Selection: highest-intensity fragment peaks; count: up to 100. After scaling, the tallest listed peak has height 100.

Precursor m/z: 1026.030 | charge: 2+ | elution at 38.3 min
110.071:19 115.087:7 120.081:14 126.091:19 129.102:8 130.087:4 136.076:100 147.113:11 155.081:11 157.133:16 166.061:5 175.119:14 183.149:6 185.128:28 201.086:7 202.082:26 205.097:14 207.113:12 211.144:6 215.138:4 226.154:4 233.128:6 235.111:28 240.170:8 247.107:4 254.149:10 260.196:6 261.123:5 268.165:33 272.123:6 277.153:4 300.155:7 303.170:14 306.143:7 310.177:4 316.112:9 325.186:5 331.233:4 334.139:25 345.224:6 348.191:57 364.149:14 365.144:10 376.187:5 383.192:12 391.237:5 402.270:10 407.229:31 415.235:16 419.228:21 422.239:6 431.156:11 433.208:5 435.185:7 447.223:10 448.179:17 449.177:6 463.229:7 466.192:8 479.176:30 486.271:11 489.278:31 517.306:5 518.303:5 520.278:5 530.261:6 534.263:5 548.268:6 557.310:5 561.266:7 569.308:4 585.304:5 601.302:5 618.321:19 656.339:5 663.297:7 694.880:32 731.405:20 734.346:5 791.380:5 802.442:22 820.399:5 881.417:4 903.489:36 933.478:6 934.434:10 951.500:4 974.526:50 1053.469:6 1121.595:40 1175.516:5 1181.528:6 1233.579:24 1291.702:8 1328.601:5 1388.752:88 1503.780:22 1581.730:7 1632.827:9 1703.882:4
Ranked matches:
1. ALYAEDPK(+42.01)FATALEGSGLR: high, 99%
Chemical formula: C92H143N23O30
Matched intensity: 63%
Protein match: Membrane protein (SCO2097, Q9S2V9)
Residues: 17-35
Protein's organism: Streptomyces coelicolor
Annotated peaks: 175.119 is y1 | 345.224 is y3 | 489.278 is y5 | 618.321 is y6 | 731.405 is y7 | 802.442 is y8 | 903.489 is y9 | 974.526 is y10 | 1121.595 is y11 | 1291.702 is y12 | 1388.752 is y13 | 694.880 is y13++ | 1503.780 is y14 | 1632.827 is y15 | 185.128 is b2 | 348.191 is b3 | 419.228 is b4 | 548.268 is b5 | 663.297 is b6 | 415.235 is y4-NH3 | 530.261 is b5-H2O | 157.133 is a2 | 391.237 is a4 | 520.278 is a5 | 201.086 is internal AE | 202.082 is internal GSG | 240.170 is internal PK(+42.01)-CO | 268.165 is internal PK(+42.01) | 277.153 is internal LY | 300.155 is internal LEG | 316.112 is internal AED | 364.149 is internal YAE | 383.192 is internal DPK(+42.01) | 479.176 is internal YAED | 486.271 is internal PK(+42.01)FA | 120.081 is imm F | 126.091 is imm K(ac)-NH3 | 136.076 is imm Y

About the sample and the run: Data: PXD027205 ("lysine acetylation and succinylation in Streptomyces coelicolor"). Material from Streptomyces coelicolor was analysed. Conditions of this sample: strain: M145; material: mycelium cells; medium: TSB with 50 mM glucose; time: log phase, 2 days. Peptides were produced with trypsin as the protease. Run on Q Exactive HF-X, fragmented with HCD.